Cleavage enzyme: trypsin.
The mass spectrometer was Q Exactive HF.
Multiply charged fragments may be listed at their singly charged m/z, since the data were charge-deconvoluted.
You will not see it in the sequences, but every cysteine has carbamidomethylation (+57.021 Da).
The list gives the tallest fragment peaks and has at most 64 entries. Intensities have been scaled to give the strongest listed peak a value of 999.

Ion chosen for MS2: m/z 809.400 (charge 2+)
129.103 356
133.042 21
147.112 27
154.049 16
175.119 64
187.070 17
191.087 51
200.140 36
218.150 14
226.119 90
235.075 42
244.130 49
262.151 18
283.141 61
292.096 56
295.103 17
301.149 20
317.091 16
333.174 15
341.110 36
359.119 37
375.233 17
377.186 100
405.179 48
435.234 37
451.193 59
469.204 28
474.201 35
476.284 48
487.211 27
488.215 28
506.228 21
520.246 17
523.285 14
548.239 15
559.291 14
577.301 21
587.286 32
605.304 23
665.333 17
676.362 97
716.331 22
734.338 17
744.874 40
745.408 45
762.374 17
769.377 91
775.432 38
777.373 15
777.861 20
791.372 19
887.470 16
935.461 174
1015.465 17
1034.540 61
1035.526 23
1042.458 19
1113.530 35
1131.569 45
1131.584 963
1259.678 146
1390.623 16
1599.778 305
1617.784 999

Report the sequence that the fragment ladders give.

Precursor record: m/z 809.400 | charge 2+ | neutral mass 1616.785 Da.

y ions, from the C-terminus, starting at water plus a proton (19.018):
y1 175.119: +156.101 = R
y2 262.151: +87.032 = S
y3 375.233: +113.082 = L/I
y4 476.284: +101.051 = T
y6 676.362: +200.078 = possibly A + E (order not shown)
y7 775.432: +99.070 = V
y8 935.461: +160.029 = C(+57.02)
y9 1034.540: +99.079 = V
y10 1131.584: +97.044 = P
y11 1259.678: +128.094 = K
The last y ion falls 358.11 short of MH+, which corresponds to an open gap

Reading from the N-terminal end, the b series starts at a proton (1.007):
b ion 187.070: +186.063 = possibly W, or A + D, or E + G (order not shown)
b ion 359.119: +172.049 = possibly D + G (order not shown)
b ion 487.211: +128.092 = K

Combined: [186.063 Da][172.049 Da]KPVCV[200.078 Da]TLSR. These steps give only the mass of each gap. Any L could be I.

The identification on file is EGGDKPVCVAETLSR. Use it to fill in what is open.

EG accounts for the 186.063 gap (calc. 186.064).
GD accounts for the 172.049 gap (calc. 172.048).
AE accounts for the 200.078 gap (calc. 200.080).
Whole peptide: calculated 1616.783 Da, measured 1616.785.

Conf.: confident, 99%
Fragment annotation: 133.042 -> imm. C(cam), 175.119 -> y1, 187.070 -> b2, 262.151 -> y2, 301.149 -> internal-GDK, 341.110 -> b4-H2O, 359.119 -> b4, 375.233 -> y3, 469.204 -> b5-H2O, 476.284 -> y4, 487.211 -> b5, 665.333 -> b7-H2O, 676.362 -> y6, 744.874 -> y14^2+, 775.432 -> y7, 935.461 -> y8, 1034.540 -> y9, 1131.584 -> y10, 1259.678 -> y11, 1617.784 -> p